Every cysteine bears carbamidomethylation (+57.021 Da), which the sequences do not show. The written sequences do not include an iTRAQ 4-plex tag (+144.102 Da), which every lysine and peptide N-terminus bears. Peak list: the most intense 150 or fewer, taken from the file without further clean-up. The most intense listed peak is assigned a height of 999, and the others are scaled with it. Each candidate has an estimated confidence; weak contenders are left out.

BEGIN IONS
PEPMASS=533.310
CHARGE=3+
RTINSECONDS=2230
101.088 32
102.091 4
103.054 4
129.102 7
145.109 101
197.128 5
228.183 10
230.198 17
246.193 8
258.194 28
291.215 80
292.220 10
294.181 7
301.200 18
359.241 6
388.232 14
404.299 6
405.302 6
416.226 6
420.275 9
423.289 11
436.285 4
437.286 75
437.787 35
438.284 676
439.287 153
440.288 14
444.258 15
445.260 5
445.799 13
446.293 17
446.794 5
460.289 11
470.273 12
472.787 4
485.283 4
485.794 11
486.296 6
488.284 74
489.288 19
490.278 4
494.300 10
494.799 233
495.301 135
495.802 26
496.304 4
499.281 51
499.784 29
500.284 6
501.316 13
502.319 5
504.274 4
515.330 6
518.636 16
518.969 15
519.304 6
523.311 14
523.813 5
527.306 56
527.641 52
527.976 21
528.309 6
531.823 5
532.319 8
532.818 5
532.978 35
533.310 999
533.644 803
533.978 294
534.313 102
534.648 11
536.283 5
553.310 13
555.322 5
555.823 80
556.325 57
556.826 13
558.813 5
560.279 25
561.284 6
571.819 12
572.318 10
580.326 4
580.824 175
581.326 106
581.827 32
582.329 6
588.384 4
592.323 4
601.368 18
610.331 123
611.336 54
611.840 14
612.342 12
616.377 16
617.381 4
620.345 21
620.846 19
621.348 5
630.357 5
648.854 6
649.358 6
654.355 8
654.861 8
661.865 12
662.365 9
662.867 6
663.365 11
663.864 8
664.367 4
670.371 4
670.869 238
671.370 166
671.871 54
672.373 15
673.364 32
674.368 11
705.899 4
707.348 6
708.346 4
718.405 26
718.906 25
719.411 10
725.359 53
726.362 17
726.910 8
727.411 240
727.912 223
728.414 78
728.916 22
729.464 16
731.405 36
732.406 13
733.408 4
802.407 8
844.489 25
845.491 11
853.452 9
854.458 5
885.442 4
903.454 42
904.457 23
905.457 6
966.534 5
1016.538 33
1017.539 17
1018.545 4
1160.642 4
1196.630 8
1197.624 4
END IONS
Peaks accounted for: y1 +K 291.22, y2 +F 438.28, y3 +D 553.31, y4 +G 610.33, y5 +D 725.36, y6++ +K 499.28, y7++ +I 555.82, y8++ +E 620.35, y9++ +T 670.87, b1 +I 258.19, b2 +T 359.24, b3 +E 488.28, b4 +I 601.37, b5++ +K 437.29, b6++ +D 494.80, b7++ +G 523.31, b8 +D 1160.64, b8++ 580.82, b9++ +F 654.36, y2-H2O 420.28, y3-NH3 536.28, y4-H2O 592.32, y5-H2O 707.35, y6-H2O++ 490.28, y9-H2O++ 661.87, b3-H2O 470.27, b6-H2O++ 485.79, b8-H2O++ 571.82, a1 230.20, a3 460.29, prec-H2O+++ 527.31, prec+++ 533.31, internal-KD 388.23, internal-IKD 501.32, internal-EIK 515.33, internal-KDGD 560.28, internal-TEIK 616.38, internal-EIKD 630.36, cleaved tag 145.11, y1 isotope 292.22, b5++ isotope 437.79, y2 isotope 439.29, y2 2nd isotope 440.29, b6-H2O++ isotope 486.30, b3 isotope 489.29, b6++ isotope 495.30, b6++ 2nd isotope 495.80, b6++ 3rd isotope 496.30, y6++ isotope 499.78, y6++ 2nd isotope 500.28, internal-IKD isotope 502.32, b7++ isotope 523.81, prec-H2O+++ isotope 527.64, prec-H2O+++ 2nd isotope 527.98, prec-H2O+++ 3rd isotope 528.31, prec+++ isotope 533.64, prec+++ 2nd isotope 533.98, prec+++ 3rd isotope 534.31, y7++ isotope 556.33, y7++ 2nd isotope 556.83, internal-KDGD isotope 561.28, b8-H2O++ isotope 572.32, b8++ isotope 581.33, b8++ 2nd isotope 581.83, b8++ 3rd isotope 582.33, y4 isotope 611.34, y4 2nd isotope 612.34, internal-TEIK isotope 617.38, y8++ isotope 620.85, y8++ 2nd isotope 621.35, b9++ isotope 654.86, y9-H2O++ isotope 662.37, y9-H2O++ 2nd isotope 662.87, y9++ isotope 671.37, y9++ 2nd isotope 671.87, y9++ 3rd isotope 672.37, y5-H2O isotope 708.35, y5 isotope 726.36
Best match: ITEIKDGDFK
ID confidence: 0.99
PTMs: only the fixed ones
Calculated monoisotopic mass: 1596.9088 Da
Bonds covered: 9 of 9
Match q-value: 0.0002
Source protein: Decorin (DCN, P07585)
Position in protein: 93-102

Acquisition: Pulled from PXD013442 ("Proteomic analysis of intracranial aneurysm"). The specimen is from Homo sapiens. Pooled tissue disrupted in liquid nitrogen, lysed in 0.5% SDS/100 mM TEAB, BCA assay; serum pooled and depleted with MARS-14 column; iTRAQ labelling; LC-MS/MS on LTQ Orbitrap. Sample conditions: material: brain vessel tissue; groups in itraq mix: control and three intracranial aneurysm subgroups (pooled). Enzyme used for proteolysis: trypsin. MS2 spectra: HCD, acquired on LTQ Orbitrap.